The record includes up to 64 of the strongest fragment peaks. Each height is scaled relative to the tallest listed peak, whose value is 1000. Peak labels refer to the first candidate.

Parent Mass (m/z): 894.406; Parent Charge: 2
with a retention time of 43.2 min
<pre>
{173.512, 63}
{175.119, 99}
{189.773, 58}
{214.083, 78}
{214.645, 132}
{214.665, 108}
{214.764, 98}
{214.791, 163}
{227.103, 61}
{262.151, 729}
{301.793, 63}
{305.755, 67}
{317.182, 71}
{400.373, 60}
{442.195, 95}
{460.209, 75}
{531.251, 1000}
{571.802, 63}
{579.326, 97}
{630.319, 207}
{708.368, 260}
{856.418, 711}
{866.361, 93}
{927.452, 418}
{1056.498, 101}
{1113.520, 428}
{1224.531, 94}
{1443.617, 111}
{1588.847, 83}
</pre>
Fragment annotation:
* 175.119 = y1
* 214.083 = b3-H2O
* 227.103 = internal PE
* 262.151 = y2
* 442.195 = b5-H2O
* 460.209 = b5
* 531.251 = y5
* 630.319 = y6
* 856.418 = y8
* 927.452 = y9
* 1056.498 = y10
* 1113.520 = y11
* 1224.531 = y12-NH3
* 1443.617 = y14
Proposed sequence: SSGLDSQGEAPEVPGDSR, 99%
Molecular formula: C71H114N22O32
Calculated monoisotopic mass: 1786.7969 Da
Explained intensity: 74%
Bond coverage: 10 of 17
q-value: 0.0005
From protein: Chloride intracellular channel protein 6 (Clic6, Q8BHB9)
Location: 126-143
Neutral mass: 1786.797 Da
Order not shown by the fragments: S1-L4, S6-Q7, P11-E12, P14-D16

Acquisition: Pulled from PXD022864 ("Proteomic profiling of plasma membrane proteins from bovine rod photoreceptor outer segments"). Species in the dataset: Bos taurus and Mus musculus. Sample details: material: retina serial section; section number: 1. Protease: trypsin. Measured on Q Exactive HF (HCD).